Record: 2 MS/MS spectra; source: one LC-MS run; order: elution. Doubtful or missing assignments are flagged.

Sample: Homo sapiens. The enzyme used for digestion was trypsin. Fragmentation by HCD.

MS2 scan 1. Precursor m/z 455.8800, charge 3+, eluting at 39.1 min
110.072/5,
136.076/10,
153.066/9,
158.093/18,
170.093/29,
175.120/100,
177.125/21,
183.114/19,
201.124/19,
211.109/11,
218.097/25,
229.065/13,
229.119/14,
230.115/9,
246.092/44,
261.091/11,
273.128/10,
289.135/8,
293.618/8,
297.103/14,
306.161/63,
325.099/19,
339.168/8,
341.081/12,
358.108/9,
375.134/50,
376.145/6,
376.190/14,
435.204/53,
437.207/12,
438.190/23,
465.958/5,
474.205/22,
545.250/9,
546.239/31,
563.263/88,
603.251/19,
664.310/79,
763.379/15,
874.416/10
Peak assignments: y_1 +R = 175.120 | y_2 +M = 306.161 | y_3 +E = 435.204 | y_4 +Q = 563.263 | y_5 +T = 664.310 | y_6 +V = 763.379 | b_2 +NM = 246.092 | b_3 +E = 375.134 | b_4 +V = 474.205 | b_5 +Q[+0.9840] = 603.251 | y_1-17 = 158.093 | y_2-17 = 289.135 | y_4-18 = 545.250 | y_4-17 = 546.239 | y_4-18(2+) = 273.128 | y_7-18 = 874.416 | b_2-17 = 229.065 | b_3-17 = 358.108 | a_2 = 218.097 | int(VT-18) = 183.114 | int(VT) = 201.124 | int(EV-18) = 211.109 | int(EV) = 229.119 | int(TQ) = 230.115 | int(ME) = 261.091
First choice: NMEVQ[+0.9840]VTQEMR (95%)
Mass error: +8.6 ppm; Backbone bonds with an ion: 9 of 10; From protein: C-Jun-amino-terminal kinase-interacting protein 3 (MAPK8IP3, Q9UPT6); Residues: 316-326

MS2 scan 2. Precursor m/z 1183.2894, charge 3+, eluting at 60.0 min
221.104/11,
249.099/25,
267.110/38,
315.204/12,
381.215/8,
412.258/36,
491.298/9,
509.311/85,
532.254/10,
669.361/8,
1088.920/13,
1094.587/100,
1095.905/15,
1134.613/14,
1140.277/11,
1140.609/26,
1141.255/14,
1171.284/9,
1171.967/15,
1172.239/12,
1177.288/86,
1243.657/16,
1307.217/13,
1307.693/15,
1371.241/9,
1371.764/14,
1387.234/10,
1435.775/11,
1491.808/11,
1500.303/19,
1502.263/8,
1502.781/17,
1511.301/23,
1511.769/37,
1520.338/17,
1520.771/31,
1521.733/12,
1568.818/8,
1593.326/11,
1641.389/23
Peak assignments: y_3 +PAK = 315.204 | y_4 +P = 412.258 | y_5 +P = 509.311 | y_23(2+) = 1307.217 | y_24(2+) +K = 1371.241 | y_25(2+) +E = 1435.775 | y_29(2+) = 1641.389 | y_30(3+) +H = 1140.277 | b_2 +EH = 267.110 | b_18(2+) = 1094.587 | b_27(2+) = 1568.818 | b_2-18 = 249.099 | b_5-18 = 532.254 | b_26-18(2+) = 1511.301 | b_26-17(2+) = 1511.769 | p-18(3+) = 1177.288 | int(PSVQEK) = 669.361 | y_30(3+)+i = 1140.609
First choice: EHPSVQEKKKSTIWQFFSRLFSSSSSPPPAK (60%)